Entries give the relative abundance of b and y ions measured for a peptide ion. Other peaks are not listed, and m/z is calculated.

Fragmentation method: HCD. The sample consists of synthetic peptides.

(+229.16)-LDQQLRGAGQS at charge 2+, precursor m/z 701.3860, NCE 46
106.0499   60 = y1 / 234.1084   30 = y2 / 291.1299   20 = y3 / 343.2543   330 = b1 / 419.1885   20 = y5 / 458.2812   999 = b2 / 492.2954   30 = b6++ / 520.8062   10 = b7++
575.2896   80 = y6 / 584.8354   20 = b9++ / 586.3398   430 = b3 / 648.8647   20 = b10++ / 688.3737   60 = y7 / 714.3984   529 = b4 / 816.4323   40 = y8 / 827.4824   110 = b5
944.4908   270 = y9 / 1059.5178   70 = y10

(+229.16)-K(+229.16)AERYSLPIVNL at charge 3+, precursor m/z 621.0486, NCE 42
132.1019   171 = y1 / 246.1448   250 = y2 / 294.2177   53 = b1++ / 329.7362   13 = b2++ / 394.2575   145 = b3++ / 458.2973   26 = y4 / 472.3081   250 = b4++ / 553.8398   145 = b5++
587.4281   92 = b1 / 597.3558   736 = b6++ / 653.8978   763 = b7++ / 702.4242   999 = b8++ / 758.9662   368 = b9++ / 787.5078   66 = b3 / 808.5004   39 = b10++ / 865.5219   13 = b11++
1106.6722   26 = b5 / 1193.7042   26 = b6 / 1306.7883   39 = b7

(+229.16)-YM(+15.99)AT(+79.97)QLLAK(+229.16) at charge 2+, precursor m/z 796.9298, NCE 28
376.2757   789 = y1 / 393.2336   440 = b1 / 447.3128   679 = y2 / 540.2689   200 = b2 / 560.3969   559 = y3 / 611.3060   160 = b3 / 673.4810   310 = y4 / 801.5396   999 = y5
920.3787   60 = b5 / 1033.4626   150 = b6 / 1053.5907   50 = y7 / 1146.5468   130 = b7 / 1200.6261   70 = y8 / 1217.5839   110 = b8

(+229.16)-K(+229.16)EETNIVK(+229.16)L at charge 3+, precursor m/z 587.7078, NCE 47
294.2177   90 = b1++ / 294.7177   20 = y3++ / 358.7390   240 = b2++ / 423.2603   340 = b3++ / 473.7841   240 = b4++ / 489.3598   430 = y2 / 530.8056   999 = b5++ / 587.3476   130 = b6++
587.4281   70 = b1 / 587.8477   90 = y8++ / 588.4282   280 = y3 / 636.8818   30 = b7++ / 701.5123   60 = y4 / 716.4707   50 = b2 / 815.5552   40 = y5 / 845.5133   50 = b3
916.6029   20 = y6 / 946.5610   40 = b4 / 1060.6039   220 = b5 / 1173.6880   40 = b6 / 1174.6881   40 = y8 / 1272.7563   20 = b7

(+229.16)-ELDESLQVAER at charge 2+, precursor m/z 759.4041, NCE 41
175.1190   999 = y1 / 304.1616   100 = y2 / 359.2128   619 = b1 / 375.1987   160 = y3 / 472.2969   180 = b2 / 474.2671   130 = y4 / 587.3238   759 = b3 / 602.3256   100 = y5
715.4097   90 = y6 / 716.3664   539 = b4 / 802.4418   290 = y7 / 803.3984   919 = b5 / 916.4825   330 = b6 / 931.4843   539 = y8 / 1044.5410   280 = b7 / 1046.5112   130 = y9
1143.6095   30 = b8 / 1159.5953   180 = y10 / 1214.6466   10 = b9

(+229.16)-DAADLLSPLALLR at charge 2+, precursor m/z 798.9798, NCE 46
175.1190   490 = y1 / 288.2030   70 = y2 / 345.1971   470 = b1 / 385.2502   10 = y7++ / 401.2871   50 = y3 / 416.2343   190 = b2 / 472.3242   60 = y4 / 487.2714   140 = b3
585.4083   10 = y5 / 602.2983   999 = b4 / 682.4610   100 = y6 / 715.3824   470 = b5 / 769.4930   60 = y7 / 828.4664   160 = b6 / 882.5771   40 = y8 / 915.4985   140 = b7
995.6612   160 = y9 / 1110.6881   20 = y10 / 1125.6353   10 = b9 / 1181.7252   20 = y11 / 1252.7623   60 = y12

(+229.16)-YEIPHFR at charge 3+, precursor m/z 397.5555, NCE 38
175.1190   230 = y1 / 230.1268   170 = y3++ / 278.6532   100 = y4++ / 322.1874   280 = y2 / 393.2336   579 = b1 / 459.2463   370 = y3 / 522.2761   999 = b2 / 556.2991   420 = y4
635.3602   110 = b3 / 798.4257   10 = y6

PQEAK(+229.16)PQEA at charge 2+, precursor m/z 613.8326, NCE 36
219.0975   10 = y2 / 226.1186   999 = b2 / 347.1561   40 = y3 / 355.1612   410 = b3 / 392.2318   200 = b5++ / 426.1983   100 = b4 / 440.7581   50 = b6++ / 444.2089   430 = y4
504.7874   50 = b7++ / 569.3087   50 = b8++ / 783.4562   529 = b5 / 801.4668   170 = y5 / 872.5039   180 = y6 / 1001.5465   290 = y7 / 1129.6051   60 = y8

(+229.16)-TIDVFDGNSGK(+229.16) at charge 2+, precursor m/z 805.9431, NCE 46
331.2179   500 = b1 / 376.2757   100 = y1 / 433.2972   100 = y2 / 444.3019   140 = b2 / 520.3292   90 = y3 / 559.3289   999 = b3 / 634.3721   30 = y4 / 658.3973   70 = b4
691.3936   120 = y5 / 805.4657   20 = b5 / 806.4205   30 = y6 / 920.4927   50 = b6 / 953.4890   20 = y7

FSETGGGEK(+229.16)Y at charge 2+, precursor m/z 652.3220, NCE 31
182.0812   40 = y1 / 235.1077   170 = b2 / 364.1503   60 = b3 / 465.1980   30 = b4 / 470.7505   70 = y7++ / 522.2195   10 = b5 / 539.3391   350 = y2 / 668.3817   150 = y3
725.4031   270 = y4 / 782.4246   490 = y5 / 839.4460   999 = y6 / 940.4937   659 = y7 / 1069.5364   140 = y8 / 1156.5684   60 = y9

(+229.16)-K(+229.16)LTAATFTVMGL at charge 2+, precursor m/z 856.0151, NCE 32
189.1234   40 = y2 / 320.1638   70 = y3 / 522.8445   180 = b6++ / 596.3787   290 = b7++ / 646.9026   999 = b8++ / 696.4368   350 = b9++ / 700.5121   10 = b2 / 761.9570   110 = b10++
790.4677   120 = b11++ / 801.5599   20 = b3 / 872.5970   30 = b4 / 943.6341   40 = b5 / 1044.6818   40 = b6 / 1191.7501   40 = b7 / 1292.7979   60 = b8 / 1391.8662   20 = b9

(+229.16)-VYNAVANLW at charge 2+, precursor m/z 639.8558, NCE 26
205.0972   150 = y1 / 318.1812   160 = y2 / 329.2386   20 = b1 / 432.2242   20 = y3 / 492.3019   20 = b2 / 503.2613   20 = y4 / 606.3448   80 = b3 / 677.3820   649 = b4
776.4504   669 = b5 / 847.4875   519 = b6 / 961.5305   999 = b7 / 1074.6145   290 = b8

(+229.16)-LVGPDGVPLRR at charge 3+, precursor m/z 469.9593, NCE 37
175.1190   549 = y1 / 271.1821   839 = y4++ / 320.7163   30 = y5++ / 331.2201   30 = y2 / 343.2543   509 = b1 / 349.2270   899 = y6++ / 406.7405   10 = y7++ / 442.3227   559 = b2
444.3041   50 = y3 / 455.2669   50 = y8++ / 483.7776   170 = y9++ / 499.3441   999 = b3 / 533.3118   190 = y10++ / 541.3569   779 = y4 / 596.3969   10 = b4 / 617.3795   70 = b10++
697.4468   110 = y6 / 711.4238   669 = b5 / 768.4453   779 = b6 / 812.4737   20 = y7 / 867.5137   90 = b7 / 909.5265   40 = y8 / 966.5479   30 = y9